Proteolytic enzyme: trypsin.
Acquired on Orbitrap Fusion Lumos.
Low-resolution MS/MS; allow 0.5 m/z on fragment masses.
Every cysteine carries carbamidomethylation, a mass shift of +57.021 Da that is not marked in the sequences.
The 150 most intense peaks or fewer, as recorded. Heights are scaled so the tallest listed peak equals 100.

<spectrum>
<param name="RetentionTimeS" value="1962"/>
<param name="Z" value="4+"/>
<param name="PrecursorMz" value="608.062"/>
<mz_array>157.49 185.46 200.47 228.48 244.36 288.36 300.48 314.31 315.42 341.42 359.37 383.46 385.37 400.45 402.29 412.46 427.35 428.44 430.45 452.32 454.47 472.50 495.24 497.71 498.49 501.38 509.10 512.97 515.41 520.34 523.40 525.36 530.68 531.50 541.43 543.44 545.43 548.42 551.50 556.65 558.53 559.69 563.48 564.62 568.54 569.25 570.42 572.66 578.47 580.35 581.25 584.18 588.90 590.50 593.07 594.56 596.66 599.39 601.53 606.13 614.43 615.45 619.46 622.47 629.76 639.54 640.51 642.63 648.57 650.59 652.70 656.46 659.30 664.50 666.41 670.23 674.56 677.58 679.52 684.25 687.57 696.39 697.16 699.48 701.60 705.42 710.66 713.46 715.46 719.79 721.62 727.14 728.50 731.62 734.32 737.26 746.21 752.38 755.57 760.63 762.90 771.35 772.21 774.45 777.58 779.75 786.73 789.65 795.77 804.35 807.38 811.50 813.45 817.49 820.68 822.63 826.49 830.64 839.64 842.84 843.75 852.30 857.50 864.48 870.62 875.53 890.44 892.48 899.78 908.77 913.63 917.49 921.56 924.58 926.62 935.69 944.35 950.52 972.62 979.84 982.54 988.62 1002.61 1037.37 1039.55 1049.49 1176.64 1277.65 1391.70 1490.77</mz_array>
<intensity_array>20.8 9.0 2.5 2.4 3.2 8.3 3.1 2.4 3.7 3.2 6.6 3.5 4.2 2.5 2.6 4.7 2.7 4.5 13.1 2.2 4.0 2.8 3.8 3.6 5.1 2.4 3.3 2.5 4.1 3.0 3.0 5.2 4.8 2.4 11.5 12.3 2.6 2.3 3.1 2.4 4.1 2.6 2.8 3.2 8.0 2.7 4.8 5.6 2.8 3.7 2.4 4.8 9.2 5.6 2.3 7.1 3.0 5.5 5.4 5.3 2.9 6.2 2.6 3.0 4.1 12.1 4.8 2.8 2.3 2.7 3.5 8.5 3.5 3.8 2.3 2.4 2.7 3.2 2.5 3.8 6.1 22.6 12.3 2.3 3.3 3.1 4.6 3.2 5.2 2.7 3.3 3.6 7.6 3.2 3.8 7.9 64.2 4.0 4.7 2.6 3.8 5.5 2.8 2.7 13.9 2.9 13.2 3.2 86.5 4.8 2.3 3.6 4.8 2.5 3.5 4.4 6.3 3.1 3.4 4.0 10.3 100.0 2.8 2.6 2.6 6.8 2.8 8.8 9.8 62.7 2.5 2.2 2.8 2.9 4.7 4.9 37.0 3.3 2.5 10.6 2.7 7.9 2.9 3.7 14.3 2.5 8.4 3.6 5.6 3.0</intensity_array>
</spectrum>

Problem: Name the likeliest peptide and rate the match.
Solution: AIDGDAALLVVNTHFDHVSAHAR [0.99]

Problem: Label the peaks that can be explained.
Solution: [(852.30, "y(15)^2"), (795.77, "y(14)^2"), (746.21, "y(13)^2"), (908.77, "y(16)^2"), (944.35, "y(17)^2"), (1039.55, "y(9)"), (777.58, "y(7)"), (786.73, "y(14)-18^2"), (543.44, "b(6)"), (639.54, "y(11)^2"), (541.43, "y(5)"), (979.84, "y(18)^2 or b(19)-18^2"), (899.78, "y(16)-18^2"), (588.90, "y(10)^2"), (185.46, "b(2)"), (892.48, "y(8)"), (1176.64, "y(10)"), (1391.70, "y(12)"), (1277.65, "y(11)"), (383.46, "y(3)"), (1490.77, "y(13)"), (614.43, "b(7)")]